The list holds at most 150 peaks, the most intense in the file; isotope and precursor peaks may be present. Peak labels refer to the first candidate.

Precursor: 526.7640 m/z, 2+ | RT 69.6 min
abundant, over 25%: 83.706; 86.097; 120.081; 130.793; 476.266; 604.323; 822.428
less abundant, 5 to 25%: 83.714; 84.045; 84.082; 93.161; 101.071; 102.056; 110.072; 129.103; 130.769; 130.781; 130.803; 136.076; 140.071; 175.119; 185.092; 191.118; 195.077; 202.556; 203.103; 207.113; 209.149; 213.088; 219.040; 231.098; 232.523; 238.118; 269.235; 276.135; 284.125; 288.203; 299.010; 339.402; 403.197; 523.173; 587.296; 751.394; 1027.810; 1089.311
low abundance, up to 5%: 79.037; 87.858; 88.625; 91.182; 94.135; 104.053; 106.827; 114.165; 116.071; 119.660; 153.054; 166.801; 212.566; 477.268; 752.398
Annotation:
* 175.12 = y1 +R
* 288.20 = y2 +L
* 476.27 = y4 +GM
* 604.32 = y5 +Q
* 751.39 = y6 +F
* 822.43 = y7 +A
* 231.10 = b2 +ET
* 587.30 = y5-NH3
* 213.09 = b2-H2O
* 284.13 = b3-H2O
* 102.06 = a1
* 203.10 = a2
* 276.14 = int(FQ)
* 84.05 = immonium E-H2O
* 86.10 = immonium L/I
* 101.07 = immonium Q
* 104.05 = immonium M
* 120.08 = immonium F
* 477.27 = y4 iso1
* 752.40 = y6 iso1
Hits:
1. ETAFQGMLR	secure
Modified residues: none | Molecular formula: C45H73N13O14S | Error: +1.3 ppm | Intensity explained: 55% | Source protein: Induced myeloid leukemia cell differentiation protein Mcl-1 (MCL1, Q07820) | Species: Homo sapiens | Residues whose order the peaks leave open: E1-T2, G6-M7

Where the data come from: Organism: Homo sapiens. The sample: material: leukemic blasts; clinical group: acute myeloid leukemia; extract: MHC class I peptides. The peptides were measured without protease digestion. Instrument for these spectra: Q Exactive HF.